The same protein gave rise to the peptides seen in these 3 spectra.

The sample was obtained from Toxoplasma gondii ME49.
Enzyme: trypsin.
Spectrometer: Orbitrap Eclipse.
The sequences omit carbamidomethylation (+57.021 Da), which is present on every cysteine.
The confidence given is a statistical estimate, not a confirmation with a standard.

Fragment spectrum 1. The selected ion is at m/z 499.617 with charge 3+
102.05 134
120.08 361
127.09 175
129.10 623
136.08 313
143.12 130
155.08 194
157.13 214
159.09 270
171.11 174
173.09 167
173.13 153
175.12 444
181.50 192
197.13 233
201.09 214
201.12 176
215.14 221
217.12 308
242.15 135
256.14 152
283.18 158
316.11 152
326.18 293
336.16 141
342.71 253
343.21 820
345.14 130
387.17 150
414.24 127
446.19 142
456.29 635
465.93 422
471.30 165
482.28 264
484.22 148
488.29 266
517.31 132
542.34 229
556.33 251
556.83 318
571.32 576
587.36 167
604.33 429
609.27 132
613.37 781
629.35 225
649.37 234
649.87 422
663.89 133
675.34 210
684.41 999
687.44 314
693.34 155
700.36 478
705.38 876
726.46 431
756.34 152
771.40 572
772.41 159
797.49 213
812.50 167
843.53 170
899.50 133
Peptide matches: {"KATALGALAEDIPAR": "strong, 90%"}
Explained peaks:
102.05 imm E
175.12 y_1
283.18 b_3-H2O
326.18 y_3-NH3
343.21 y_3
456.29 y_4
542.34 b_6
571.32 y_5
613.37 b_7
649.37 y_13^2+
700.36 y_6
726.46 b_8
771.40 y_7
797.49 b_9

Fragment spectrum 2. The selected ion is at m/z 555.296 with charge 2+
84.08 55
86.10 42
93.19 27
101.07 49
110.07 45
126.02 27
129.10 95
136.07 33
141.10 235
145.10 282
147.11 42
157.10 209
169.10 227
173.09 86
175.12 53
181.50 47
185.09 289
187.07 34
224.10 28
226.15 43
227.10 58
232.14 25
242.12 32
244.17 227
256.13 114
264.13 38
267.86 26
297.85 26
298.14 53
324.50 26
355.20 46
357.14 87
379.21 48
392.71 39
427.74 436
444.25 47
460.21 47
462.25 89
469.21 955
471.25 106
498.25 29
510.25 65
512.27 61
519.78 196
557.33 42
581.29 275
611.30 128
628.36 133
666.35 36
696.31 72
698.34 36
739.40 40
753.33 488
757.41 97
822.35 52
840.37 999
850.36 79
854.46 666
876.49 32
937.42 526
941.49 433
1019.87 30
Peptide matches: {"APSPEALAEPK": "very strong, 99%"}
Explained peaks:
84.08 imm K-NH3
86.10 imm L/I
129.10 y_1-H2O
141.10 a_2
147.11 y_1
169.10 b_2
226.15 y_2-H2O
244.17 y_2
256.13 b_3
298.14 int. PEA
355.20 y_3-H2O
379.21 y_7^2+
427.74 y_8^2+
444.25 y_4
462.25 y_9-H2O^2+
471.25 y_9^2+
519.78 y_10^2+
557.33 y_5
611.30 int. PEALAE
628.36 y_6
739.40 y_7-H2O
757.41 y_7
854.46 y_8
941.49 y_9
Probable co-eluting peptide: TAPSGDAMFGR (2+, m/z 555.26): b_2 173.09, y_1 175.12, y_2 232.14, y_4 510.25, y_5 581.29, y_6 696.31, y_7 753.33, y_8 840.37, y_9 937.42

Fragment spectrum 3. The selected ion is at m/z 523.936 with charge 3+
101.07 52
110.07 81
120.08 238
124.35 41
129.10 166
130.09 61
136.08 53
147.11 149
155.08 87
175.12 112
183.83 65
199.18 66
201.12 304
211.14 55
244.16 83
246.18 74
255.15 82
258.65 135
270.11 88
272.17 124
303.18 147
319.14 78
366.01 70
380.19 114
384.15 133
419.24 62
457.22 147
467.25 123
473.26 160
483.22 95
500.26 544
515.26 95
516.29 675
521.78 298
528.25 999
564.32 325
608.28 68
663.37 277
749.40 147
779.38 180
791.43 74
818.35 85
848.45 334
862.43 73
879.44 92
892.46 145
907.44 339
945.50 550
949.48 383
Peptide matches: {"RGEGGAPPGQFPFPR": "very strong, 99%"}
Explained peaks:
101.07 imm Q
120.08 imm F
155.08 int. PG
175.12 y_1
255.15 y_2-NH3
258.65 y_4^2+
272.17 y_2
380.19 int. PPGQ
419.24 y_3
457.22 b_5
473.26 y_8^2+
500.26 a_6
516.29 y_4
521.78 y_9^2+
528.25 b_6
608.28 b_7-NH3
663.37 y_5
779.38 b_9
791.43 y_6
848.45 y_7
907.44 b_10
945.50 y_8

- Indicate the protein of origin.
  Uncharacterized protein (TGME49_258090, S8GBZ2).

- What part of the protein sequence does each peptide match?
  APSPEALAEPK (278-288), RGEGGAPPGQFPFPR (300-314), KATALGALAEDIPAR (855-869).

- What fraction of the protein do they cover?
  Sequence coverage: 41/954 residues, 4%.